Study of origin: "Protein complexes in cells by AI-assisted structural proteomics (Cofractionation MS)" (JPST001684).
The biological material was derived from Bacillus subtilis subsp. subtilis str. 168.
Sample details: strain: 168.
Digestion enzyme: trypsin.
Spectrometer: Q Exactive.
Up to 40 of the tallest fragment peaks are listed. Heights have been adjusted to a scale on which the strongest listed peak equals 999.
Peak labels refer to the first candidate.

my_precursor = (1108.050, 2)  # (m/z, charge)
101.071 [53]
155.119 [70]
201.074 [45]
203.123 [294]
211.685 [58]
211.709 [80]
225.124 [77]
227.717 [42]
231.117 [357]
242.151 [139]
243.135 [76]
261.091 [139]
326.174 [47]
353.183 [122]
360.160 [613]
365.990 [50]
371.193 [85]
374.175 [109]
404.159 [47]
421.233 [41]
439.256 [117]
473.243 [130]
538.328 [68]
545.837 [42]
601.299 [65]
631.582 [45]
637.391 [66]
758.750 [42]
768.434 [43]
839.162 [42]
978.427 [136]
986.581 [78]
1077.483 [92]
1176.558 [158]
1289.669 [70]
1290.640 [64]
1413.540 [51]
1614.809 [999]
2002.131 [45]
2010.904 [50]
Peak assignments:
101.07  immonium Q
203.12  a2
225.12  EL-H2O internal
231.12  b2
242.15  LQ internal
243.14  EL internal
261.09  ME internal
326.17  PDL internal
353.18  ELQ-H2O internal
360.16  b3
371.19  ELQ internal
374.18  MEL internal
439.26  PDLI internal
473.24  b4
538.33  PDLIV internal
601.30  b5
637.39  PDLIVV internal
978.43  y8
1077.48  y9
1176.56  y10
1614.81  y14
Candidate: VMELQPDLIVVMNEENVDK
Probability correct: 0.90
PTMs: none
Theoretical neutral mass: 2214.0912 Da
Species: Bacillus subtilis
Measured neutral mass: 2214.085 Da